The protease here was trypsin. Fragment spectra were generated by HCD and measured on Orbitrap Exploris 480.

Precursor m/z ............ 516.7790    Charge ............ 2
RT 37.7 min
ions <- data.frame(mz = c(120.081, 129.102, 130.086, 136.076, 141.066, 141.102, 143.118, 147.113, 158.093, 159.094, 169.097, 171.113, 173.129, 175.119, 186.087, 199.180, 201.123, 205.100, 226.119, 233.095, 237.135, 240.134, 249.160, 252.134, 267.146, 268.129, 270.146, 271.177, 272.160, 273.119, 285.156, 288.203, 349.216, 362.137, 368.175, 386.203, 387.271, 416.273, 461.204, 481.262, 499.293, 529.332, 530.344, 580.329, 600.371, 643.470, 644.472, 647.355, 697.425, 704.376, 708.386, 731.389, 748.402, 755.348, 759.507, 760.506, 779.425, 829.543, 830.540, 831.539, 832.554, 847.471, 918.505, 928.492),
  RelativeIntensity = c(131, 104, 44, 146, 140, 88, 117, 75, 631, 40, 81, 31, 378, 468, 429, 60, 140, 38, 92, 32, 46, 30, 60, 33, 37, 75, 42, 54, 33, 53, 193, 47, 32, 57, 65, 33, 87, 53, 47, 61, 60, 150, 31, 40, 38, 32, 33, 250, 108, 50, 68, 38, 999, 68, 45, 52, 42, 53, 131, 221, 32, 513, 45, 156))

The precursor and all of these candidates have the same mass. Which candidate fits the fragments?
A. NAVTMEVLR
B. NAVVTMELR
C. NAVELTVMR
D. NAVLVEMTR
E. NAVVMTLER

Choose A, NAVTMEVLR.

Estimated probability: 0.99
Interpreted peaks:
int(AV-CO) 143.118
a2 158.093
a2 iso1 159.094
int(AV) 171.113
int(VT-CO) 173.129
y1 175.119
b2 186.087
int(VT) 201.123
int(TM-CO) 205.100
int(TM) 233.095
b3-H2O 267.146
b3-NH3 268.129
y2-NH3 271.177
int(AVT) 272.160
b3 285.156
y2 288.203
int(TME) 362.137
b4 386.203
y3 387.271
int(VTME) 461.204
y5 647.355
y6 748.402
y7 847.471
y8 918.505
Likely interfering peptide: VHMLVAGAAPAPATLK, charge 3, m/z 516.30; its peaks: y1 147.113, b2 237.135, b3 368.175, b4 481.262, y5 529.332, b5 580.329, y6 600.371, y7 697.425, b7 708.386, b8 779.425